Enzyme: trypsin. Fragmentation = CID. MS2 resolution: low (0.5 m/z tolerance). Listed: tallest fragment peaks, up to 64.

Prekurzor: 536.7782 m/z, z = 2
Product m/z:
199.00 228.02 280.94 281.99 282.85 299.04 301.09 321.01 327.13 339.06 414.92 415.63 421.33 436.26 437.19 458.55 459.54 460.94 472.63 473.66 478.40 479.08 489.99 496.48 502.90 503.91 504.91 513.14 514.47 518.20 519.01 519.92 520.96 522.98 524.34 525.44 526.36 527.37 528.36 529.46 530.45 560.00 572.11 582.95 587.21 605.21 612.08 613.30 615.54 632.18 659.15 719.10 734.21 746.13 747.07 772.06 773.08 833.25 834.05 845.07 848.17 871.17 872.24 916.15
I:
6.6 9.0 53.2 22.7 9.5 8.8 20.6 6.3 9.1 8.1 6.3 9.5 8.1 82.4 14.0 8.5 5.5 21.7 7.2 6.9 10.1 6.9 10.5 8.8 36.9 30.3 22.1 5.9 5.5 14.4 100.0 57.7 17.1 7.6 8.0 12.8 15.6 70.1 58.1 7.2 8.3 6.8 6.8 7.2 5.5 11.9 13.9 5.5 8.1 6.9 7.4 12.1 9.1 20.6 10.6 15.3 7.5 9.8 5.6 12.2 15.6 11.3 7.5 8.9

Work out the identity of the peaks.
y3 +PGK: 301.09
y4 +C[+57.0215]: 460.94
y5 +V: 560.00
y5²⁺: 280.94
y7 +DA: 746.13
y8 +V: 845.07
y9 +A: 916.15
y9²⁺: 458.55
b3 +GVA: 228.02
b4 +V: 327.13
b6 +DA: 513.14
b7 +V: 612.08
b8 +C[+57.0215]: 772.06
a4: 299.04
p-H2O²⁺: 527.37
y7 isotope: 747.07
b8 isotope: 773.08

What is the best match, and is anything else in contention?
  GVAVDAVC[+57.0215]PGK: 0.95

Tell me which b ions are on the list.
b3, b4, b6, b7 and b8.

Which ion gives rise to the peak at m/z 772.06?
The ion b8 accounts for m/z 772.06: the first 8 residues (GVAVDAVC), charge 1+.